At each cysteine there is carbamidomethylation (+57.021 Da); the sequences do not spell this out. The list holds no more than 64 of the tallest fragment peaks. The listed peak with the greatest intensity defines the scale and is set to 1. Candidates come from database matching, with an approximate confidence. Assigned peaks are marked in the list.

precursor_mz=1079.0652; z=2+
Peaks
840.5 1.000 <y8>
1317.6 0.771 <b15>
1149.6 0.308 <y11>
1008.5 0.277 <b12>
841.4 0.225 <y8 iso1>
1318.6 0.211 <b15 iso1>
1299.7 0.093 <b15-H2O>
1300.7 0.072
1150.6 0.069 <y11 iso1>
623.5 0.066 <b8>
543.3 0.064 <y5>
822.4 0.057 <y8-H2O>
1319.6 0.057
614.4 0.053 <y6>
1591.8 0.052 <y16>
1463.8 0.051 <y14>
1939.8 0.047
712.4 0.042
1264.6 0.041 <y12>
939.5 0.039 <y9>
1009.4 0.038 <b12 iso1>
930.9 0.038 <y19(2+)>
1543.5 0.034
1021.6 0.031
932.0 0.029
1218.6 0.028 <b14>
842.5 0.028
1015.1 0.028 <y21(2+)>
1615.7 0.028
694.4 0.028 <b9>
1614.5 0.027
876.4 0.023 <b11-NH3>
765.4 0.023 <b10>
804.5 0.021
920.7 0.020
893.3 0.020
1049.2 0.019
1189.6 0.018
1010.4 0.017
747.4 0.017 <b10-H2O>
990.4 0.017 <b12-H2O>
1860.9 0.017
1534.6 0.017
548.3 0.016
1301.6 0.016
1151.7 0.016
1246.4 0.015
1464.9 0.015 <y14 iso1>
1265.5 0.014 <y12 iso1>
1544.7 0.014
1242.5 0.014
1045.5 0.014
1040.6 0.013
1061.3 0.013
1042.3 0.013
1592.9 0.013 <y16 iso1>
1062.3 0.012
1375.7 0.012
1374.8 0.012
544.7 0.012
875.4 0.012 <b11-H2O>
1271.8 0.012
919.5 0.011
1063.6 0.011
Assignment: AGPAPTAGAAQDPLVPEAPIDAK
Posterior probability: 99%
Mods: none
Elemental formula: C95H153N25O32
Theoretical neutral mass: 2156.1113 Da
Intensity explained: 83%
Bond coverage: 12 of 22
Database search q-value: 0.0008
Protein: Carbohydrate-binding module family 48 protein (M408DRAFT_129432, A0A0C3A7M0)
Protein's organism: Serendipita vermifera

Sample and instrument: The sample was prepared from Serendipita vermifera MAFF 305830. Experimental condition: method: 2D LC-MS/MS, LTQ Orbitrap. Proteins were cut into peptides with trypsin. MS2 resolution: low (0.5 m/z tolerance).